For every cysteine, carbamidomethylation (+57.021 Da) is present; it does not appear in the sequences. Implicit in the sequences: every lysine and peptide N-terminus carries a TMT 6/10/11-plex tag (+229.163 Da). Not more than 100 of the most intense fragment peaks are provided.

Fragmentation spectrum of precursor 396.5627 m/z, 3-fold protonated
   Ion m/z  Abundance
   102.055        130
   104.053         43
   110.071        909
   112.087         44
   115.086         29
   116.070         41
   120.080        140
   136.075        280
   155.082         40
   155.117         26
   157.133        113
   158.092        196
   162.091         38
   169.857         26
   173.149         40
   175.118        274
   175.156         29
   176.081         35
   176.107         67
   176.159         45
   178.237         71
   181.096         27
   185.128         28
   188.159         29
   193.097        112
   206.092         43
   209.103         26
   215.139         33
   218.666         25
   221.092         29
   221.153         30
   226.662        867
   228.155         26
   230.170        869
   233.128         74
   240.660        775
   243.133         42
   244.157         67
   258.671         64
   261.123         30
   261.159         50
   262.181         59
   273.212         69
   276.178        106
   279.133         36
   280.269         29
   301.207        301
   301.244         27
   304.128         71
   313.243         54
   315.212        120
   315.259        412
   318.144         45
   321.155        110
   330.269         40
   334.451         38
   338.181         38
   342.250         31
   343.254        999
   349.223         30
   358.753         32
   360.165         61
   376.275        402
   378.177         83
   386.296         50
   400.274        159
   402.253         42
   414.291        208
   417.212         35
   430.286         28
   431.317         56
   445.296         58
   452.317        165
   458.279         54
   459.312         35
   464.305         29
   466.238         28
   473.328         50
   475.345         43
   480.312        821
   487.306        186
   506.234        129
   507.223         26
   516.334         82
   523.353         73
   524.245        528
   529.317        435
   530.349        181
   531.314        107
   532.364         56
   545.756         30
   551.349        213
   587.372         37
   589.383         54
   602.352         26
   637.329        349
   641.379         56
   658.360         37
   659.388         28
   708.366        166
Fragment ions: y1 +R (175.118), y2 +Y (338.181), y4 +EG (524.245), y5 +L (637.329), y6 +A (708.366), b1 +I (343.254), b2 +H (480.312), b2^2 (240.660), b3 +A (551.349), b3^2 (276.178), y1-NH3 (158.092), y2-NH3 (321.155), y3-NH3 (378.177), y4-H2O (506.234), y4-NH3 (507.223), a1 (315.259), a2 (452.317), a3 (523.353), int(AL-CO) (157.133), int(AL) (185.128), int(GY-CO) (193.097), int(HA) (209.103), int(LE-CO) (215.139), int(GY) (221.092), int(LE) (243.133), Imm-E (102.055), Imm-H (110.071), Imm-R-NH3 (112.087), Imm-Y (136.075), intact tag (230.170)
Likeliest peptide: IHALEGYR, 0.98
Elemental formula: C51[13C]4H87N14[15N]O14
Calculated monoisotopic mass: 1186.6661 Da
Intensity explained: 59%
From protein: Asparagine--tRNA ligase, cytoplasmic (NARS1, A0ABI7YM19)
Position in protein: 155-162
Neutral mass: 1186.666 Da
Order taken from the database: E5-G6

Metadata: Species: Felis catus. Experimental condition: material: kidney cortex. Proteins were subjected to digestion with trypsin. What were the spectra measured on? Orbitrap Fusion Lumos.